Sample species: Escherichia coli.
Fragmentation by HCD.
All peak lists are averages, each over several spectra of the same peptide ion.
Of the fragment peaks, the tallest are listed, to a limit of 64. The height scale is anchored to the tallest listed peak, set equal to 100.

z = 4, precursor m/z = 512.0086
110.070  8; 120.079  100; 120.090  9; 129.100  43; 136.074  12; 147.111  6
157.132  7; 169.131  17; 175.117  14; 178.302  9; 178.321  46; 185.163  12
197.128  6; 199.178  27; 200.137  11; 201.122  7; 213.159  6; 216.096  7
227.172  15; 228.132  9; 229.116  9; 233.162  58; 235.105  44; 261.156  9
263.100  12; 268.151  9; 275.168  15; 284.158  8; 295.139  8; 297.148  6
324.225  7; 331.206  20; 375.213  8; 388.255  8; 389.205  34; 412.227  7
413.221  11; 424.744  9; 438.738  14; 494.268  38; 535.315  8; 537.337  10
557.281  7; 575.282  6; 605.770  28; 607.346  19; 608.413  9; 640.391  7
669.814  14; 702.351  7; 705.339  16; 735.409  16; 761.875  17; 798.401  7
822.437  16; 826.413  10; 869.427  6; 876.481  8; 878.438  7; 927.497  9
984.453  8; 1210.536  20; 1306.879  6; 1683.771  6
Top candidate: FLDFLAKPEN(deam)AAEWHQK
Assignment confidence: secure
Modifications: deamidation on N10
Molecular formula: C96H137N23O27
Calculated monoisotopic mass: 2044.0054 Da
Backbone bonds with an ion: 11 of 16
Stretches of unproven order: F1-L2, P8-E9, A11-W14
Labelled peaks:
110.070  8 <Imm-H>; 120.079  100 <Imm-F>; 120.090  9 <?>; 129.100  43 <y1-H2O+>; 136.074  12 <?>; 147.111  6 <y1+>
157.132  7 <?>; 169.131  17 <?>; 175.117  14 <?>; 178.302  9 <?>; 178.321  46 <?>; 185.163  12 <?>
197.128  6 <?>; 199.178  27 <?>; 200.137  11 <?>; 201.122  7 <?>; 213.159  6 <?>; 216.096  7 <?>
227.172  15 <?>; 228.132  9 <?>; 229.116  9 <?>; 233.162  58 <a2+>; 235.105  44 <?>; 261.156  9 <b2+>
263.100  12 <?>; 268.151  9 <?>; 275.168  15 <y2+>; 284.158  8 <?>; 295.139  8 <?>; 297.148  6 <?>
324.225  7 <?>; 331.206  20 <?>; 375.213  8 <?>; 388.255  8 <?>; 389.205  34 <?>; 412.227  7 <y3+>
413.221  11 <?>; 424.744  9 <?>; 438.738  14 <?>; 494.268  38 <?>; 535.315  8 <?>; 537.337  10 <?>
557.281  7 <y14+++>; 575.282  6 <?>; 605.770  28 <y10++>; 607.346  19 <?>; 608.413  9 <?>; 640.391  7 <?>
669.814  14 <y11++>; 702.351  7 <?>; 705.339  16 <y12++>; 735.409  16 <?>; 761.875  17 <y13++>; 798.401  7 <?>
822.437  16 <?>; 826.413  10 <y14-H2O++>; 869.427  6 <y7+>; 876.481  8 <?>; 878.438  7 <?>; 927.497  9 <?>
984.453  8 <y8+>; 1210.536  20 <y10+>; 1306.879  6 <?>; 1683.771  6 <?>